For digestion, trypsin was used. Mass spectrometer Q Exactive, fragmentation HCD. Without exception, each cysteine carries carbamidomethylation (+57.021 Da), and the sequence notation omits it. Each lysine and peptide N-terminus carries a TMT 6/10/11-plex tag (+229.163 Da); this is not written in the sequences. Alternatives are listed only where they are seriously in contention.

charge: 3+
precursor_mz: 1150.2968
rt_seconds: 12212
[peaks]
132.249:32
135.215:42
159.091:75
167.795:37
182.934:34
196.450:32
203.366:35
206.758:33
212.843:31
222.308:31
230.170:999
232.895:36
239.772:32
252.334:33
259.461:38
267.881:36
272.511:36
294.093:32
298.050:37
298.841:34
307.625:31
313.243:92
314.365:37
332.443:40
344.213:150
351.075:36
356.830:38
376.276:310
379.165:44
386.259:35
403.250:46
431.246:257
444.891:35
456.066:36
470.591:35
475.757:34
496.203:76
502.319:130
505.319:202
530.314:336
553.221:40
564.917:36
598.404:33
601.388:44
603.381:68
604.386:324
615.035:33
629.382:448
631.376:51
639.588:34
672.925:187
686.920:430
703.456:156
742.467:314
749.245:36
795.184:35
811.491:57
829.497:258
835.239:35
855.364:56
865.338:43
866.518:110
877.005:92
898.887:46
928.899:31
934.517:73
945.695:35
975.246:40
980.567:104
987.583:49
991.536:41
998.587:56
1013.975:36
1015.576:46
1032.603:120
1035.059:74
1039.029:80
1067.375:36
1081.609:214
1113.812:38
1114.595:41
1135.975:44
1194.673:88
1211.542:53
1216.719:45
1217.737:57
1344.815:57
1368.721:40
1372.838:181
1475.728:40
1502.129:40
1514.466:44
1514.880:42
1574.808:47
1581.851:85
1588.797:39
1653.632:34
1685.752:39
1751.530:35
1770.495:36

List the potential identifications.
  NSVVISWKPPADDGGSWITNYVVEK, probability 99%

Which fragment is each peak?
y1 at 376.276; y2 at 505.319; y3 at 604.386; y4 at 703.456; y5 at 866.518; y6 at 980.567; y7 at 1081.609; y12 at 1581.851; y17^2+ at 1039.029; b1 at 344.213; b2 at 431.246; b3 at 530.314; b4 at 629.382; b5 at 742.467; b6 at 829.497; b7 at 1015.576; b8 at 1372.838; b8^2+ at 686.920; b12^2+ at 877.005; b13^2+ at 934.517; b15^2+ at 991.536; b16^2+ at 1035.059; b6-H2O at 811.491; a2 at 403.250; a3 at 502.319; a4 at 601.388; a7 at 987.583; int(TNY) at 379.165; int(PPADD) at 496.203; int(PPADDG) at 553.221; int(SWK) at 631.376; immonium W at 159.091; whole tag at 230.170